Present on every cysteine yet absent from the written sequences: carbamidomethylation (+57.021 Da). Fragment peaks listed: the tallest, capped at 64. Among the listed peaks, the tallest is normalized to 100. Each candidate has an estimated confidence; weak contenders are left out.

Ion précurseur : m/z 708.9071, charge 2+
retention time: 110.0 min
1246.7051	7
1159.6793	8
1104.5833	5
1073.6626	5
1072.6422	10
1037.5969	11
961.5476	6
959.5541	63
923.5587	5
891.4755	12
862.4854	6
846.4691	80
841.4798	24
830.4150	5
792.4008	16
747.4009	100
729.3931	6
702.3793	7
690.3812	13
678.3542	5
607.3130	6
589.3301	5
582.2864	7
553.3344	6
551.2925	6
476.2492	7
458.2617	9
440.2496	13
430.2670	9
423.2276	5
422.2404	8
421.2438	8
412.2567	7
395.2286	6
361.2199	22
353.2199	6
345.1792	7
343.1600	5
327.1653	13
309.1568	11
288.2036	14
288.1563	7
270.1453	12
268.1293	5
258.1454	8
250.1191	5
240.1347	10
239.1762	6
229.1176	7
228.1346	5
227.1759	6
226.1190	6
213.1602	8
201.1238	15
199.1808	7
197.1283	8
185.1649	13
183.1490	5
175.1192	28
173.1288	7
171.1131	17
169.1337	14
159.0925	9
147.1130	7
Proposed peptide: GLSSLLVGTLDSVR
How sure: secure
Modified residues: none
Molecular formula: C61H109N17O21
Calculated monoisotopic mass: 1415.7984 Da
Explained intensity: 66%
Cleavages seen: 11 of 13
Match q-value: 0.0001
Neutral mass: 1415.800 Da
Residues whose order the peaks leave open: G1-L2, S12-V13
Explained peaks: b2 171.1131, internal LS-28 173.1288, y1 175.1192, internal LV-28 185.1649, internal LL-28 199.1808, internal LS 201.1238, internal LV 213.1602, internal LL 227.1759, b3-18 240.1347, b3 258.1454, internal LSS-18 270.1453, internal LSS 288.1563, b4-18 327.1653, b4 345.1792, y3 361.2199, a5 430.2670, b5-18 440.2496, b5 458.2617, y4 476.2492, b6-18 553.3344, y5 589.3301, y6 690.3812, y7-18 729.3931, y7 747.4009, y8 846.4691, b10-18 923.5587, y9 959.5541, y10 1072.6422, y11 1159.6793, y12 1246.7051
Probably co-isolated: IDLSKPGVIVNVVNAGFDLR, charge 3, m/z 709.40; its peaks: b2 229.1176, y2 288.2036, y6 678.3542, y7 792.4008, y8 891.4755, y10 1104.5833

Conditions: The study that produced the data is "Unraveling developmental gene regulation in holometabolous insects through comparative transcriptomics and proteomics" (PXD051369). The sample comes from Bombyx mori. Sample conditions: material: whole animal; time: egg, freshly laid (white); stage: egg. The digest was prepared with trypsin. The peptide ions were fragmented by HCD; the mass spectrometer was Orbitrap Exploris 480.